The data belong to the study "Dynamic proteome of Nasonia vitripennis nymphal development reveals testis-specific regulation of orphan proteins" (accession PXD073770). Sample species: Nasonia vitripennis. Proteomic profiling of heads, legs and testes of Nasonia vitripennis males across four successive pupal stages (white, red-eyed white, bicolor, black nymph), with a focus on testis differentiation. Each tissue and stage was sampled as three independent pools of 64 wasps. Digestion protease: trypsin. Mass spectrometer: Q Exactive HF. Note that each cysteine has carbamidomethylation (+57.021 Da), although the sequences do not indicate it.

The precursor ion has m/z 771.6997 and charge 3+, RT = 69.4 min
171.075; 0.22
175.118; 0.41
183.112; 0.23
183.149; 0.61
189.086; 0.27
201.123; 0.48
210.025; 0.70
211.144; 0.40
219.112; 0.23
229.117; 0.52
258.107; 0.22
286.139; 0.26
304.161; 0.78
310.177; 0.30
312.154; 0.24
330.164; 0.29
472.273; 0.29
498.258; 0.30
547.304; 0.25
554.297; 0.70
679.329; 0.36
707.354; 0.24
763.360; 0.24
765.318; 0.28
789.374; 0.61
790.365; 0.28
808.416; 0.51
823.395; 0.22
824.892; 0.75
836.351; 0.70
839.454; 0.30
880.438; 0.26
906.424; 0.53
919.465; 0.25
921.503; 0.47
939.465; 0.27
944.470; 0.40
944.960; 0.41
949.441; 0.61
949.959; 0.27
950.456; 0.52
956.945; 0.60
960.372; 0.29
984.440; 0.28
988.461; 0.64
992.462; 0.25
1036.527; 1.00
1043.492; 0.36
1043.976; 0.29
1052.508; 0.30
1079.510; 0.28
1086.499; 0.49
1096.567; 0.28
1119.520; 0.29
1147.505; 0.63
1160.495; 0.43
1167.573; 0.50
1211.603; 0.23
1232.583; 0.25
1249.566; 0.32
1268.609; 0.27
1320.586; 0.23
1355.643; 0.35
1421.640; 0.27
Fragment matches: 175.118 [y1] | 201.123 [a2] | 229.117 [b2] | 304.161 [y2] | 312.154 [b3-H2O] | 330.164 [b3] | 765.318 [y6] | 789.374 [y14^2] | 824.892 [y15^2] | 836.351 [y7] | 906.424 [y16^2] | 949.441 [y8] | 956.945 [y17^2] | 992.462 [y18^2] | 1086.499 [y9] | 1249.566 [y10] | 1320.586 [y11] | 1421.640 [y12]
Possible sequences: {"LDTATYAGVTAYHLASCVDER": "99%"}
PTMs: only the fixed ones; Formula: C99H153N27O35S; Calculated monoisotopic mass: 2312.0743 Da; Explained intensity: 33%; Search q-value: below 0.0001; Protein match: RHD domain-containing protein (A0A7M7QEE1); Order not fixed by the main ion series: L1-D2, G8-V9, S16-D19